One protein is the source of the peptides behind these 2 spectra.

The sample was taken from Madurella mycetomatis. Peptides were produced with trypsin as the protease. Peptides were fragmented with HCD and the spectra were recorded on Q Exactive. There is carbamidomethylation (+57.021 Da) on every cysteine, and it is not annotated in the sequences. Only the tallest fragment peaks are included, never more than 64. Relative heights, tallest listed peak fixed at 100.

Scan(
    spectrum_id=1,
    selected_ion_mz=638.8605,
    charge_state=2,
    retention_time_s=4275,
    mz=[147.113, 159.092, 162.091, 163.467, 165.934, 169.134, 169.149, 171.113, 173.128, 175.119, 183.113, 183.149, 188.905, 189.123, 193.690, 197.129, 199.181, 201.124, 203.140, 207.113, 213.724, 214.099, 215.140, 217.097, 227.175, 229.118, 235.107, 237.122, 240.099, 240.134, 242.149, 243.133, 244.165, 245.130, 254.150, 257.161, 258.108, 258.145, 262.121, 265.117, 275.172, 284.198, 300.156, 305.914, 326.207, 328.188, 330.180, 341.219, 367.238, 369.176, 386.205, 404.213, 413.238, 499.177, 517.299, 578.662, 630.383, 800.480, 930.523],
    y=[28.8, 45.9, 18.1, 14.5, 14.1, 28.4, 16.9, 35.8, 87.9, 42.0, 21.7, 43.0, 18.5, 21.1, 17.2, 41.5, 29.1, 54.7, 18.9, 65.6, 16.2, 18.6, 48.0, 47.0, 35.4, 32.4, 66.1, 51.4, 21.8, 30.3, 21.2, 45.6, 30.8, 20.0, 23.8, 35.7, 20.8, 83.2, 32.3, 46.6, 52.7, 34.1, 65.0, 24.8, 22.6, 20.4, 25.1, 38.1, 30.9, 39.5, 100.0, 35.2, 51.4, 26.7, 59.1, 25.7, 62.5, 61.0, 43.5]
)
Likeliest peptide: FSIEGILLEQK (confidence 99%)
Matched peaks: [(147.113, "y1"), (207.113, "a2"), (217.097, "b2-H2O"), (235.107, "b2"), (257.161, "y2-H2O"), (258.145, "y2-NH3"), (275.172, "y2"), (284.198, "internal GIL"), (300.156, "internal IEG"), (330.180, "b3-H2O"), (386.205, "y3-H2O"), (404.213, "y3"), (413.238, "internal IEGI"), (517.299, "y4"), (630.383, "y5"), (800.480, "y7")]

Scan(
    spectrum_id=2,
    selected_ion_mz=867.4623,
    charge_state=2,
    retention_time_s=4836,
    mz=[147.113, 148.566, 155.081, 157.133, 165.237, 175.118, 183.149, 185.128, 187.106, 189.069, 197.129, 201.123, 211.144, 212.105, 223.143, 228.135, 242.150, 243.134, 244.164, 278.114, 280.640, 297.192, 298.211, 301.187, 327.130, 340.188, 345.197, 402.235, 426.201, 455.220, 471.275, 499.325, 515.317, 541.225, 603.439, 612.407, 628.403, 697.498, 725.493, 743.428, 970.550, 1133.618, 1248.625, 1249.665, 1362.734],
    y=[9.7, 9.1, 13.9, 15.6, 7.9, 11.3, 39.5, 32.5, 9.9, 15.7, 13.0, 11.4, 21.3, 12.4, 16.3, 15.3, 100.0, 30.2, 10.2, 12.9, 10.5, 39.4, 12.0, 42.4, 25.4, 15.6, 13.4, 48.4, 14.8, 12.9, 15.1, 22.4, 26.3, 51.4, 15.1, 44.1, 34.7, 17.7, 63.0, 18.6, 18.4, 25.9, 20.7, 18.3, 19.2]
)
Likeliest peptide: LAGMLDYNLDILTGPK (confidence 99%)
Matched peaks: [(147.113, "y1"), (157.133, "a2"), (185.128, "b2"), (242.150, "b3"), (244.164, "y2"), (301.187, "y3"), (402.235, "y4"), (515.317, "y5"), (628.403, "y6"), (743.428, "y7"), (970.550, "y9"), (1133.618, "y10")]

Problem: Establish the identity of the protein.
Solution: Ubiquitin conjugation factor E4 (MMYC01_207676, A0A175W0F2).

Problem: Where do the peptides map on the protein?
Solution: FSIEGILLEQK (597-607), LAGMLDYNLDILTGPK (888-903).

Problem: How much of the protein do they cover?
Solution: In residues: 27 of 1086, or 2%.